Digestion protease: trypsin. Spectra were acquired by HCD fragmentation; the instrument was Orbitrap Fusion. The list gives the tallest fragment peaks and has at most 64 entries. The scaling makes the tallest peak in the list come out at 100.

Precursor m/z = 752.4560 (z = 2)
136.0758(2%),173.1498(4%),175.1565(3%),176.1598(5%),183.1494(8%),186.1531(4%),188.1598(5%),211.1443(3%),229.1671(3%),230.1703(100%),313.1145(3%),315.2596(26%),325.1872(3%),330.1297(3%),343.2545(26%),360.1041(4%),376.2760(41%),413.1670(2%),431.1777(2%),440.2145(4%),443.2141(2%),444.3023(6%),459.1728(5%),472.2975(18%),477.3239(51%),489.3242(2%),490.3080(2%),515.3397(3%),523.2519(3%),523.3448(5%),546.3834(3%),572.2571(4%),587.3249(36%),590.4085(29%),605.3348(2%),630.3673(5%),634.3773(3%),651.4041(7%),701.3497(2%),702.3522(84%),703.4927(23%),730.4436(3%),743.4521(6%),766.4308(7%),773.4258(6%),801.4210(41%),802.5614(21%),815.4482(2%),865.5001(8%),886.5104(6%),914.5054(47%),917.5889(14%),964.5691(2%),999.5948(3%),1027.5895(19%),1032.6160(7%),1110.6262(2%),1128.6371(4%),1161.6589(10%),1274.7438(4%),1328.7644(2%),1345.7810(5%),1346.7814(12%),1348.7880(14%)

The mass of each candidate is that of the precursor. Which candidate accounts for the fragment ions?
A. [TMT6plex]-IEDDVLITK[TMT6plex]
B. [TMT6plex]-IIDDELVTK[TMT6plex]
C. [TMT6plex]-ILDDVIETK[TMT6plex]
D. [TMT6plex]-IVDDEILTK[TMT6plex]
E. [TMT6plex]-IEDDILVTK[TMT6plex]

Answer: A

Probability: 0.99
Ion assignments: 376.2760 = y1 +K[TMT6plex], 477.3239 = y2 +T, 590.4085 = y3 +I, 703.4927 = y4 +L, 802.5614 = y5 +V, 917.5889 = y6 +D, 1032.6160 = y7 +D, 1161.6589 = y8 +E, 343.2545 = b1 +[TMT6plex]-I, 472.2975 = b2 +E, 587.3249 = b3 +D, 702.3522 = b4 +D, 801.4210 = b5 +V, 914.5054 = b6 +L, 1027.5895 = b7 +I, 1128.6371 = b8 +T, 1110.6262 = b8-H2O, 315.2596 = a1, 444.3023 = a2, 773.4258 = a5, 886.5104 = a6, 999.5948 = a7, 743.4521 = parent-H2O²⁺, 330.1297 = internal DDV, 360.1041 = internal EDD, 443.2141 = internal DDVL, 459.1728 = internal EDDV, 230.1703 = cleaved tag